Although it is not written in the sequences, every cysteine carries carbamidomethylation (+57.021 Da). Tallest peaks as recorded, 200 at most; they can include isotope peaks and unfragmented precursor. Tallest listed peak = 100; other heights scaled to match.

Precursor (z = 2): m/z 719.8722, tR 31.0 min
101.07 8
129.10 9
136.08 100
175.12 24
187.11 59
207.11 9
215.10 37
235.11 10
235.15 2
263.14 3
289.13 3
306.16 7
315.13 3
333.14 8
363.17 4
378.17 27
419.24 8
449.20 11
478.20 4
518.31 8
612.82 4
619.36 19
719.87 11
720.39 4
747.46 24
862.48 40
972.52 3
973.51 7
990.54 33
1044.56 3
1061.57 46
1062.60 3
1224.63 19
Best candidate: DVYAQDKTVIMR
Certainty: secure, 99%
Also possible: nothing close
Calculated mass: 1437.7286 Da | Intensity explained: 95% | Bond coverage: 10 of 11 | Neutral mass: 1437.730 Da
Identified fragments:
ion	m/z
imm. Y	136.08
a2	187.11
y9	1061.57
y7	862.48
b2	215.10
y8	990.54
b3	378.17
y1	175.12
y6	747.46
y5	619.36
y10	1224.63
parent^2	719.87
b4	449.20
int(YA)	235.11
int(YA-CO)	207.11
y3	419.24
imm. Q	101.07
y4	518.31
y2	306.16
y8-NH3	973.51
y10^2	612.82
int(YAQ)	363.17
int(YAQD)	478.20
int(AQD)	315.13
y9-NH3	1044.56
y2-NH3	289.13
int(VY)	263.14
int(VY-CO)	235.15

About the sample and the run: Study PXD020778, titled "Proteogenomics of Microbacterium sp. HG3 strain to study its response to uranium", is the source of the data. Sample origin: Microbacterium sp. Sample details: strain: HG3. Peptides were produced with trypsin as the protease. Data acquired on Q Exactive HF.